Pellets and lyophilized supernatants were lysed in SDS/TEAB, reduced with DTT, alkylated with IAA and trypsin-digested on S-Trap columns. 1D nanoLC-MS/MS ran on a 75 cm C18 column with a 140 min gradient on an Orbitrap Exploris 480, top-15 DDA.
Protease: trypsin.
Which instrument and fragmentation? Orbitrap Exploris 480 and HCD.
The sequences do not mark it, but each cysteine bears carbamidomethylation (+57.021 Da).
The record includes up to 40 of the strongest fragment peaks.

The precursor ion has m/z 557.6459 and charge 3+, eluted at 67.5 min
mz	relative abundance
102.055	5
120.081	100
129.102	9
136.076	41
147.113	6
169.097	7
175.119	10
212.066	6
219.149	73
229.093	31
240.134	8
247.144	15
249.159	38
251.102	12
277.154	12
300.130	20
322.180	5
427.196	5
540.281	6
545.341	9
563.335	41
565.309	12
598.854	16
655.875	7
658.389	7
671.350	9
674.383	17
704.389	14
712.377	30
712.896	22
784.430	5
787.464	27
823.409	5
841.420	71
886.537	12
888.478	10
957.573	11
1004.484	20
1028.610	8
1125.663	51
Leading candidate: FVNNAPAAVLELERK [low] or FVNNAPAAVIELERK [low]
Observed mass: 1669.916 Da
Peak labels (best match): 102.055 (E immonium), 120.081 (F immonium), 129.102 (y1-18), 147.113 (y1), 169.097 (AP internal), 219.149 (a2), 229.093 (NN internal), 240.134 (APA internal), 247.144 (b2), 300.130 (NNA internal), 545.341 (y4), 563.335 (y10^2), 598.854 (y11^2), 655.875 (y12^2), 674.383 (y5), 704.389 (y13-17^2), 712.896 (y13^2), 787.464 (y6), 886.537 (y7), 957.573 (y8), 1028.610 (y9), 1125.663 (y10)